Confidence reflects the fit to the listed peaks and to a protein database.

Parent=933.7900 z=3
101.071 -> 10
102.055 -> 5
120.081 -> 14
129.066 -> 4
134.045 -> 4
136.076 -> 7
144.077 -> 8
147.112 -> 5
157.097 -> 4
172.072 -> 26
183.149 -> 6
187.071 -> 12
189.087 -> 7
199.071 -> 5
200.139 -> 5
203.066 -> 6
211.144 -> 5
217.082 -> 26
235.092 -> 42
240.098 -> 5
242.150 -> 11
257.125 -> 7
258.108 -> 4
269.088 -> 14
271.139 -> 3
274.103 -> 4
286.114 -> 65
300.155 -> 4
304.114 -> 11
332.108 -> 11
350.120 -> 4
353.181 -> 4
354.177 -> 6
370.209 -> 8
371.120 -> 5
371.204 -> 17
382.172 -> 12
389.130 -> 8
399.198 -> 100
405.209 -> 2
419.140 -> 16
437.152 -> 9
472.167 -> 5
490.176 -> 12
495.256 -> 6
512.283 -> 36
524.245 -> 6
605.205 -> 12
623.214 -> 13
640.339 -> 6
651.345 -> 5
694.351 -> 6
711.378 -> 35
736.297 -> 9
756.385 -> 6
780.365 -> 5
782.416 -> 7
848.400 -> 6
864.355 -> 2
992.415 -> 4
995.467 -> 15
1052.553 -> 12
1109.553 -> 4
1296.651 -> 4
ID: (+43.01)-QNLLQAAGNVGQASGELLQQIGESDTD
Estimated confidence: 99%
Mods: carbamylation on the N-terminus; Chemical formula: C114H187N35O47; Calculated monoisotopic mass: 2798.3319 Da; Precursor mass error: +5.8 ppm; Cleavages seen: 16 of 26; Source protein: Talin-1 (TLN1, Q9Y490); Position in protein: 635-661; Organism: Homo sapiens
Peak identities: {"399.20": "b(3)+", "286.11": "b(2)+", "235.09": "y(2)+", "512.28": "b(4)+", "711.38": "b(6)+", "172.07": "b(1)+", "217.08": "y(2)-H2O+", "371.20": "a(3)+", "419.14": "y(4)-H2O+", "269.09": "b(2)-NH3+", "623.21": "y(6)+", "187.07": "internal GE", "1052.55": "b(10)+", "605.21": "y(6)-H2O+", "382.17": "b(3)-NH3+", "332.11": "y(3)-H2O+", "304.11": "internal SDT", "242.15": "internal LQ", "101.07": "imm(Q)", "736.30": "y(7)+", "437.15": "y(4)+", "144.08": "a(1)+", "389.13": "internal GESD", "370.21": "internal LQQ", "257.13": "internal QQ", "782.42": "b(7)+", "694.35": "b(6)-NH3+", "203.07": "internal SD", "640.34": "b(5)+", "495.26": "b(4)-NH3+", "102.06": "imm(E)", "129.07": "internal AG", "300.16": "internal GEL", "992.42": "y(9)+", "274.10": "internal SGE", "134.05": "y(1)+", "350.12": "y(3)+", "157.10": "internal VG", "271.14": "internal QAA", "864.36": "y(8)+"}

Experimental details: Sampled organism(s): Homo sapiens. The sample: method: Q Exactive. Note that fragmentation was by HCD.